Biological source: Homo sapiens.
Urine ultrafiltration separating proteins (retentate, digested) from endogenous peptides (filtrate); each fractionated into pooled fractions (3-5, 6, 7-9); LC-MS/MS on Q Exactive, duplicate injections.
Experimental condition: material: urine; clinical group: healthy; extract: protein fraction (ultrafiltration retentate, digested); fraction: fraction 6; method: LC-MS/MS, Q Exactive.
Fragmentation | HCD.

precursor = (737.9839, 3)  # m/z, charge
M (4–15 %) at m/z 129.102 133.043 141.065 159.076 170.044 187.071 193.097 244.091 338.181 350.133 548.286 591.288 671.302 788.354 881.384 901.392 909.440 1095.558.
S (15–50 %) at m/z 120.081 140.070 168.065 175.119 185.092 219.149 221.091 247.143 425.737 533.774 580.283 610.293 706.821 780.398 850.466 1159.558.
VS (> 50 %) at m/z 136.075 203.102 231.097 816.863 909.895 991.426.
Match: TEYGEGYAC(cam)DTDLRGWYR
Conf.: firm
PTMs: carbamidomethylation on C9
Calculated monoisotopic mass: 2210.9327 Da
Intensity explained: 74%
Order not fixed by the main ion series: T1-E2, T11-D12, L13-W16
Interpreted peaks:
| m/z | ion |
|---|---|
| 133.04 | Imm-C(cam) |
| 136.08 | Imm-Y |
| 159.08 | internal GE-CO |
| 175.12 | y_1 |
| 187.07 | internal GE |
| 193.10 | internal YG-CO |
| 203.10 | a_2 |
| 221.09 | internal YG |
| 231.10 | b_2 |
| 244.09 | internal GEG |
| 338.18 | y_2 |
| 350.13 | internal EYG |
| 425.74 | y_6^2 |
| 533.77 | y_8^2 |
| 591.29 | y_9^2 |
| 671.30 | y_10^2 |
| 706.82 | y_11^2 |
| 788.35 | y_12^2 |
| 816.86 | y_13^2 |
| 850.47 | y_6 |
| 881.38 | y_14^2 |
| 909.90 | y_15^2 |
| 991.43 | y_16^2 |